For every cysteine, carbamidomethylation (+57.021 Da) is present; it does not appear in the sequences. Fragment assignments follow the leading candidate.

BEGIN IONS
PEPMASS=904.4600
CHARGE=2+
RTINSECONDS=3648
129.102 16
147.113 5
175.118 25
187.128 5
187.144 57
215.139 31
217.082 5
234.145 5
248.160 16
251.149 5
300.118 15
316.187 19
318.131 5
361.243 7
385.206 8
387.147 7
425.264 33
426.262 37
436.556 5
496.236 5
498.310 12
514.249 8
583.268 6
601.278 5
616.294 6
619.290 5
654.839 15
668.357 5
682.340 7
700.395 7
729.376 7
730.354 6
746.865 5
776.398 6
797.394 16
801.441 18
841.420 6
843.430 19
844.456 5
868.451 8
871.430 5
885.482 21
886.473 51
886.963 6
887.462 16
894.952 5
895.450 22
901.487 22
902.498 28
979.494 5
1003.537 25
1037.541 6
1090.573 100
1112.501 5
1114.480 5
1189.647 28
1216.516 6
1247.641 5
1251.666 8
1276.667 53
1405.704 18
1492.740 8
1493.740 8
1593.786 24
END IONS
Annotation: 147.113 = y1, 248.160 = y2, 361.243 = y3, 498.310 = y4, 700.395 = y6, 801.441 = y7, 902.498 = y8, 1003.537 = y9, 1090.573 = y10, 1189.647 = y11, 1276.667 = y12, 1405.704 = y13, 1492.740 = y14, 746.865 = y14^2, 1593.786 = y15, 797.394 = y15^2, 215.139 = b2, 316.187 = b3, 619.290 = b6, 129.102 = y1-H2O, 885.482 = y8-NH3, 385.206 = b4-H2O, 514.249 = b5-H2O, 601.278 = b6-H2O, 187.144 = a2, 895.450 = precursor-H2O^2, 217.082 = internal-SE, 251.149 = internal-HI, 300.118 = internal-TSE-H2O, 318.131 = internal-TSE, 1493.740 = y14 M+1
ID: TITSESVSTTTTTHITK
Posterior probability: 99%
Chemical formula: C75H130N20O31
Calculated monoisotopic mass: 1806.9211 Da
Share of listed intensity explained: 62%
From protein: Band 4.1-like protein 2 (EPB41L2, O43491)
Protein positions: 927-943
Measured neutral mass: 1806.905 Da
Order not shown by the fragments: T1-I2

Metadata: Biological source: Homo sapiens. Recorded for this sample: run type: fraction series; strain: HEK293; material: cells; dose: 250 µg peptide; fraction: 06. Fragmentation was carried out by HCD.